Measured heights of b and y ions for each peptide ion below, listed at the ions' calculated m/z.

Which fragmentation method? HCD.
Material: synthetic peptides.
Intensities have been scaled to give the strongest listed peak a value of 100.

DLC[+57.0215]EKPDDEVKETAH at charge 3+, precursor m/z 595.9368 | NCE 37
156.077	100	y1
227.114	15	y2
229.118	13	b2
293.153	8	y5 2+
328.162	14	y3
342.687	9	y6 2+
389.149	10	b3
407.209	2	y7 2+
457.204	14	y4
464.722	6	y8 2+
518.192	3	b4
522.236	3	y9 2+
570.762	22	y10 2+
585.299	25	y5
634.810	11	y11 2+
684.367	8	y6
699.331	1	y12 2+
779.346	6	y13 2+
780.348	2	b13 2+
858.366	2	b7
928.437	5	y8
973.393	6	b8
1043.464	4	y9
1102.436	4	b9
1140.517	15	y10

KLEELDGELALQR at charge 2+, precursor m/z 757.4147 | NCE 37
175.119	31	y1
242.186	12	b2
303.178	9	y2
371.229	8	b3
416.262	9	y3
487.299	15	y4
500.271	5	b4
600.383	29	y5
613.356	4	b5
728.383	5	b6
729.425	6	y6
786.447	100	y7
901.474	53	y8
914.447	3	b8
1014.558	38	y9
1027.531	1	b9
1098.568	2	b10
1143.600	32	y10
1272.643	50	y11
1385.727	29	y12

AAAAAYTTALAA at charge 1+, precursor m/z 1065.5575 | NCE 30
143.081	10	b2
214.119	32	b3
285.156	99	b4
356.193	100	b5
519.256	78	b6
620.304	28	b7
721.352	46	b8
792.389	42	b9
905.473	23	b10